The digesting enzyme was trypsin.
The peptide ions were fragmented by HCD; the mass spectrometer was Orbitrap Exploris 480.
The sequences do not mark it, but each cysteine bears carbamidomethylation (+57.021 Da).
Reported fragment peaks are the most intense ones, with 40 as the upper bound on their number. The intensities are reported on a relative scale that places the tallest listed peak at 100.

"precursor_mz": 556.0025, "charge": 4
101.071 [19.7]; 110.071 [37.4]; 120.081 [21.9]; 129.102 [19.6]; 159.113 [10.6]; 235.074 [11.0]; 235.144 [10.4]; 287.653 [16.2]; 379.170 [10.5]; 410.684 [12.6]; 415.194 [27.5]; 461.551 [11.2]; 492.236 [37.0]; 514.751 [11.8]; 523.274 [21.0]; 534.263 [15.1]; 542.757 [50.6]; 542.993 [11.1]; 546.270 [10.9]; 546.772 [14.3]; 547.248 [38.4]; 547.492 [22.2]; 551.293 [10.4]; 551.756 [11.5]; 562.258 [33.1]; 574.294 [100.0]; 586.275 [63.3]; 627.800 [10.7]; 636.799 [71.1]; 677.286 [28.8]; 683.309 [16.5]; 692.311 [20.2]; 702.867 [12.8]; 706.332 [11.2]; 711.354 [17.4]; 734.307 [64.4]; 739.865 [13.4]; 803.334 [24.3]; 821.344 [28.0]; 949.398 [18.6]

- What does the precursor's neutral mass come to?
  2219.981 Da, i.e. (m/z − 1.00728) × 4.

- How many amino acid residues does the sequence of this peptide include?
  Peptide length = 20 residues.

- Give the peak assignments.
  574.29 = y5+; 287.65 = y5++; 711.35 = y6+ +H; 492.24 = y9++ +GNT; 542.76 = y10++ +T; 586.28 = y11++ +S; 636.80 = y12++ +T; 415.19 = b3+ +REE; 562.26 = b4+ +F; 677.29 = b5+ +N[Deamidated]; 734.31 = b6+ +G; 821.34 = b7+ +S; 949.40 = b8+ +Q; 627.80 = y12-H2O++; 692.31 = y13-NH3++; 803.33 = b7-H2O+; 534.26 = a4+; 101.07 = imm. Q; 110.07 = imm. H; 120.08 = imm. F

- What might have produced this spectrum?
  REEFN[Deamidated]GSQTSTGNTHPSNTR
Probability: 99%

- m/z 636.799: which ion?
  Ion y12++ is the peak at m/z 636.799: the last 12 residues (TSTGNTHPSNTR), charge 2+.

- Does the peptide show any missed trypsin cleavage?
  1 missed: after R1.